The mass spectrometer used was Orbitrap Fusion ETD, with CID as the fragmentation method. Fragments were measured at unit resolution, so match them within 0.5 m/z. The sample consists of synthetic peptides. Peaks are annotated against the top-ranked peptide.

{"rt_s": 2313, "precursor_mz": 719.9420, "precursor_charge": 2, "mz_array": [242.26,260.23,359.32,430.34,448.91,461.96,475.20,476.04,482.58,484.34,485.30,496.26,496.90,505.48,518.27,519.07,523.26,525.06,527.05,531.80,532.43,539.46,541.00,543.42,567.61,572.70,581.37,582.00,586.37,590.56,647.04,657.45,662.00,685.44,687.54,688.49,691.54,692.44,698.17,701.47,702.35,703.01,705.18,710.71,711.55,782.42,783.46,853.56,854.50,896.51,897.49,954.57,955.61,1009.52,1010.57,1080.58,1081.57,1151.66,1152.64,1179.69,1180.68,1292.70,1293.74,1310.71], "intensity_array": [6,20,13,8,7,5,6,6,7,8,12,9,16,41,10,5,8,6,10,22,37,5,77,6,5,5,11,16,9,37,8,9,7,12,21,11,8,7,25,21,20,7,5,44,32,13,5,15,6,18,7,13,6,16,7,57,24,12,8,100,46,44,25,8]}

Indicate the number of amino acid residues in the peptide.
The peptide has 14 residues.

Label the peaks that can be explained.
{"1179.69": "b12", "541.00": "b11^2", "1080.58": "b11", "1180.68": "b12 13C", "710.71": "prec-H2O^2", "1292.70": "b13", "505.48": "b10^2", "590.56": "b12^2", "1293.74": "b13 13C", "1081.57": "b11 13C", "260.23": "y2", "896.51": "b9", "1009.52": "b10", "853.56": "y8", "782.42": "b8", "954.57": "y9", "359.32": "y3", "485.30": "b5", "1151.66": "a12", "586.37": "b6", "657.45": "y6", "647.04": "b13^2", "430.34": "y4", "691.54": "y13^2", "1010.57": "b10 13C", "448.91": "b9^2", "897.49": "b9 13C", "543.42": "y5", "955.61": "y9 13C", "854.50": "y8 13C", "242.26": "y2-H2O", "783.46": "b8 13C"}

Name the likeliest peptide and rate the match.
GSALRTPVNLAVLK, probability 99%

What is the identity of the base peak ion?
Peak at m/z 1179.69, assigned b12: the first 12 residues (GSALRTPVNLAV), charge 1+.